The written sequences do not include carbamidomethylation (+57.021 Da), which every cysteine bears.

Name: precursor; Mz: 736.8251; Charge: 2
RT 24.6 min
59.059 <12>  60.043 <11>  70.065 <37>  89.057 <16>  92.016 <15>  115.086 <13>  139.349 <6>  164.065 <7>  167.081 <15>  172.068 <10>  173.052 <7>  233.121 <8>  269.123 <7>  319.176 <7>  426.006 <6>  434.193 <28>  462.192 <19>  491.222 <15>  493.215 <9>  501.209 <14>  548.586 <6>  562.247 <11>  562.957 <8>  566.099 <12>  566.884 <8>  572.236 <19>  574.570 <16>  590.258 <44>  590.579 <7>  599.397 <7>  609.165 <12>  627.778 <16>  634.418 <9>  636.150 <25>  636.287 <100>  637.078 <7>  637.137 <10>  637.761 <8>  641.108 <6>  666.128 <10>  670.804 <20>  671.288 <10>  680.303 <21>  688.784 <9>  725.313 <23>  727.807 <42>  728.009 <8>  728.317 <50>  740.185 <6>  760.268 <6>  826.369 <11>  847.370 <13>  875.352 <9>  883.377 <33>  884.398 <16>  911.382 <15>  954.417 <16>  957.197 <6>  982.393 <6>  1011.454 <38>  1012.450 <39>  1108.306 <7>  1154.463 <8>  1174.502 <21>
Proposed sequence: GGSPYGAGTYAGDGSR, 0.99
Modified residues: none | Molecular formula: C61H89N19O24 | Error: +1.9 ppm | Explained intensity: 63% | Bond coverage: 11 of 15 | Precursor neutral mass: 1471.636 Da | Stretches of unproven order: G1-S3, G14-R16
Annotation:
- y3+, 319.176
- y4+, 434.193
- y5+, 491.222
- y6+, 562.247
- y7+, 725.313
- y8+, 826.369
- y9+, 883.377
- y10+, 954.417
- y11+, 1011.454
- y12+, 1174.502
- y13++, 636.287
- b5+, 462.192
- b7+, 590.258
- b10+, 911.382
- b13+, 1154.463
- y13-NH3++, 627.778
- y14-H2O++, 670.804
- y14-NH3++, 671.288
- b6-H2O+, 501.209
- b7-H2O+, 572.236
- p-H2O++, 727.807
- p-NH3++, 728.317
- immonium S, 60.043
- immonium P, 70.065
- y11+ isotope, 1012.450

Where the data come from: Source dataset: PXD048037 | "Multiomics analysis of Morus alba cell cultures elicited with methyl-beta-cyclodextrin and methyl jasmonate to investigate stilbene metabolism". This sample is of Morus alba origin. Lyophilized cells washed, phenol protein extraction, methanol/ammonium acetate precipitation, trypsin digestion, C18 cleanup; Agilent 1290 UHPLC with AdvanceBio Peptide mapping column, 3-40% ACN gradient, 6550 iFunnel Q-TOF, Auto MS/MS top 20, label-free. Sample details: material: suspension culture cells; extract: total protein, phenol extraction, tryptic digest. The digesting enzyme was trypsin. Tandem mass spectra were obtained on 6550 iFunnel Q-TOF LC/MS by means of CID fragmentation.